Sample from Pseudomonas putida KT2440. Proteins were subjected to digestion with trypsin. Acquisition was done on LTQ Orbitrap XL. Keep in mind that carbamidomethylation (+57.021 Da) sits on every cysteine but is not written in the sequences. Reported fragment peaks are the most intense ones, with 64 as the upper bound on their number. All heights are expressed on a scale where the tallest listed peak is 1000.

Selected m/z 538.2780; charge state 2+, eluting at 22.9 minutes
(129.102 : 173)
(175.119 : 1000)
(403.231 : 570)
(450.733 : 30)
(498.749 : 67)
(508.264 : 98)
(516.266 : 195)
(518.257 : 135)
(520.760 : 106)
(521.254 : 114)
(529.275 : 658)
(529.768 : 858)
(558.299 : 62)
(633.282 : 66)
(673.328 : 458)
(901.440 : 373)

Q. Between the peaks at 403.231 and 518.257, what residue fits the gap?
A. That is a gap of 115.026, so it matches aspartate (D) (residue mass 115.027).

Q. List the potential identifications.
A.
- GTKRDDVER	98%

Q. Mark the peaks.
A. 175.12 (y1); 403.23 (y3); 450.73 (y7-NH3^2); 518.26 (y4); 529.28 (precursor-H2O^2); 529.77 (precursor-NH3^2); 558.30 (b5); 633.28 (y5); 673.33 (b6); 901.44 (b8)

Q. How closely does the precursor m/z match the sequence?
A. Referenced to the computed m/z of 538.2782, the error is -0.3 ppm.

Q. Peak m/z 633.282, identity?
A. Identity of m/z 633.282: y5 - the last 5 residues (DDVER), charge 1+.

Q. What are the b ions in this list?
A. b5, b6 and b8.

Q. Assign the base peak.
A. m/z 175.119, ion y1, the last residue (R), charge 1+.